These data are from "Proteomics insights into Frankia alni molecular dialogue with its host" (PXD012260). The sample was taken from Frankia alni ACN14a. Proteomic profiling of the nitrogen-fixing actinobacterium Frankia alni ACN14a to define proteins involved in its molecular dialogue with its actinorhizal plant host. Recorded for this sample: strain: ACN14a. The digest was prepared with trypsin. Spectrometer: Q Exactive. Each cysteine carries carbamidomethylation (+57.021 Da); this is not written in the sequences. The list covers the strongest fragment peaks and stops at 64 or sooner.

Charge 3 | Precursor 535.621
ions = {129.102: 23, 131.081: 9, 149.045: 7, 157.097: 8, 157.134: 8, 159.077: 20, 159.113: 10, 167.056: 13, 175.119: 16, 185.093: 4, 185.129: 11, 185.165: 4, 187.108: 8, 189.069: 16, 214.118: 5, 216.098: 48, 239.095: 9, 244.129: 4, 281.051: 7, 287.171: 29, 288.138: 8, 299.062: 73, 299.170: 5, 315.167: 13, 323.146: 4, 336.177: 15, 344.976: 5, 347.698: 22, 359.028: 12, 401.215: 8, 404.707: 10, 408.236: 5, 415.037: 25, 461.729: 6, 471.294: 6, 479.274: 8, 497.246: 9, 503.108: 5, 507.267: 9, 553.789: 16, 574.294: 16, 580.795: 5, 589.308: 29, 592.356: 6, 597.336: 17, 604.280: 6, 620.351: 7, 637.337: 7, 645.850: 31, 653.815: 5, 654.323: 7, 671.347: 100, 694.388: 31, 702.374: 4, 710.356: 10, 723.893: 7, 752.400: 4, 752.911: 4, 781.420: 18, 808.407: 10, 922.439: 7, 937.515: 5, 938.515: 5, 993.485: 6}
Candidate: TGGVLALANHPPSGASR
How sure: 0.99
Other possibilities: none found
Modifications: none | Molecular formula: C68H113N23O22 | Bonds covered: 12 of 16 | Protein: Penicillin-binding protein transpeptidase domain-containing protein (FRAAL5852, Q0RDI5) | Protein positions: 311-327 | Organism: Frankia alni | Measured neutral mass: 1603.841 Da
Fragment annotation: 129.102 [int GV-CO], 131.081 [a2], 157.097 [int GV], 157.134 [int LA-CO], 159.077 [b2], 175.119 [y1], 185.093 [int PS], 185.129 [int LA], 214.118 [int GGV], 216.098 [b3], 287.171 [a4], 299.170 [int LAN], 315.167 [b4], 323.146 [int ANH], 336.177 [y7^2], 404.707 [y8^2], 461.729 [y9^2], 497.246 [y10^2], 553.789 [y11^2], 574.294 [y6], 580.795 [y12-NH3^2], 589.308 [y12^2], 637.337 [y13-NH3^2], 645.850 [y13^2], 654.323 [y7-NH3], 671.347 [y7], 723.893 [y15^2], 752.400 [y16^2], 808.407 [y8], 993.485 [y10]
Another precursor seems to contribute: MGVSPPVPER, charge 2, m/z 534.78; its peaks: 189.069 [b2], 288.138 [b3], 401.215 [y3], 597.336 [y5], 694.388 [y6], 781.420 [y7], 937.515 [y9]